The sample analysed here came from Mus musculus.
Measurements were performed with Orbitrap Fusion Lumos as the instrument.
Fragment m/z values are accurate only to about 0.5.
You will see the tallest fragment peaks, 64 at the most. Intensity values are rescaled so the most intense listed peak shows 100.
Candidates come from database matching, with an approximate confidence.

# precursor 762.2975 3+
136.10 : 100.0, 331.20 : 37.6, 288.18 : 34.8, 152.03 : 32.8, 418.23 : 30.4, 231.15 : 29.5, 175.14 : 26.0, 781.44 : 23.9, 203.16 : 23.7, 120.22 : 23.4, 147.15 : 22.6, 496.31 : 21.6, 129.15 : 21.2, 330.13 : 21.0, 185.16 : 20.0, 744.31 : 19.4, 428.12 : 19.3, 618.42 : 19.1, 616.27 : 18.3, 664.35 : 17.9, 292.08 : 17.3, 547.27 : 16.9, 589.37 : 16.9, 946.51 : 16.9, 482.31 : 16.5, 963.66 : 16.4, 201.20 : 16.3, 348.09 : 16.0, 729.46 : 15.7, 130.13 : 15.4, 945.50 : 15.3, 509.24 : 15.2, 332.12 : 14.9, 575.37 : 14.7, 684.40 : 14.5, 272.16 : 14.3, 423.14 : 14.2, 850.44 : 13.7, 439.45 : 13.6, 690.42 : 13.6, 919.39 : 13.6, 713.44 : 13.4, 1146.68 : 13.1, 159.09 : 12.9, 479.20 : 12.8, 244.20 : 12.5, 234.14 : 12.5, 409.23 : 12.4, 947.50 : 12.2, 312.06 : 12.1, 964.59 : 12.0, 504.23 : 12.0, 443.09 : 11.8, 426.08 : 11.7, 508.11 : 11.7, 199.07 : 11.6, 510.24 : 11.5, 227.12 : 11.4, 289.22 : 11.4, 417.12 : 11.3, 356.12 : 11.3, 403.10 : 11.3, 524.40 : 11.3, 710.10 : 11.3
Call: TEGYAAFQEDS[+79.9663]SGDEAESPSK
Probability correct: 50%
Lower-ranked matches: TEGYAAFQEDSS[+79.9663]GDEAESPSK (35%); T[+79.9663]EGYAAFQEDSSGDEAESPSK (5%)
The site of the modification is ambiguous.
Ion assignments (top candidate): 136.10 is immonium Y, 331.20 is y3, 288.18 is b3, 418.23 is y4, 231.15 is b2, 203.16 is a2, 120.22 is immonium F, 147.15 is y1, 129.15 is y1-H2O, 618.42 is y6, 547.27 is y5, 850.44 is b8-H2O, 919.39 is y9, 234.14 is y2